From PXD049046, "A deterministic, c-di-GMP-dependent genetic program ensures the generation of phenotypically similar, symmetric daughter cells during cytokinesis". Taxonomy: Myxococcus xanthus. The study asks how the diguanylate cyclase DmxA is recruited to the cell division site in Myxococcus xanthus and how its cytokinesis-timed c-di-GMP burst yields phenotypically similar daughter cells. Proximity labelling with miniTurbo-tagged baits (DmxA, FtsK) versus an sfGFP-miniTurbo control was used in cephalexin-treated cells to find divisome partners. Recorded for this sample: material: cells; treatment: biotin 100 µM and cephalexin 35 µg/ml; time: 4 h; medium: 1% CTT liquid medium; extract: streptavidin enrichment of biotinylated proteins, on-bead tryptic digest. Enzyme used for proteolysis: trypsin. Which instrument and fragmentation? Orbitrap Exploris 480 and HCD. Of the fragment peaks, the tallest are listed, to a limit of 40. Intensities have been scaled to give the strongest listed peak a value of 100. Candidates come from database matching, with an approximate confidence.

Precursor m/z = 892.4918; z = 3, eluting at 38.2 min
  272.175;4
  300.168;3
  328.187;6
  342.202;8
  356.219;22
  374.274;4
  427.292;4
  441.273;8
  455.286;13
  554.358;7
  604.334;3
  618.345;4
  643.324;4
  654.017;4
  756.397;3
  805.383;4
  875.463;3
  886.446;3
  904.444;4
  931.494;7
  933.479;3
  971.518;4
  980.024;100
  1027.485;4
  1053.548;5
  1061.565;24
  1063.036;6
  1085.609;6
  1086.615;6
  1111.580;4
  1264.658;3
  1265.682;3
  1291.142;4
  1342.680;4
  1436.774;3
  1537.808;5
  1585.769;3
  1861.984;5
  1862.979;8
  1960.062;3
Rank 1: ILEVVYPPQVTTADLAEYLADVKK (very likely, 90%)
Formula: C124H199N27O38 | Share of listed intensity explained: 72% | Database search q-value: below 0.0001 | Protein match: STAS/SEC14 domain-containing protein (BHS09_31915, A0A4Y6AUX4) | Location: 13-36 | Taxon: Myxococcus xanthus | Observed mass: 2674.454 Da
Peaks accounted for:
374.27	y3
1264.66	y11
1436.77	y13
1537.81	y14
1861.98	y17
931.49	y17(2+)
980.02	y18(2+)
1061.57	y19(2+)
356.22	b3
455.29	b4
554.36	b5
971.52	y18-17(2+)
427.29	a4
328.19	int. EVV
342.20	int. LEV
441.27	int. LEVV
1862.98	y17 isotope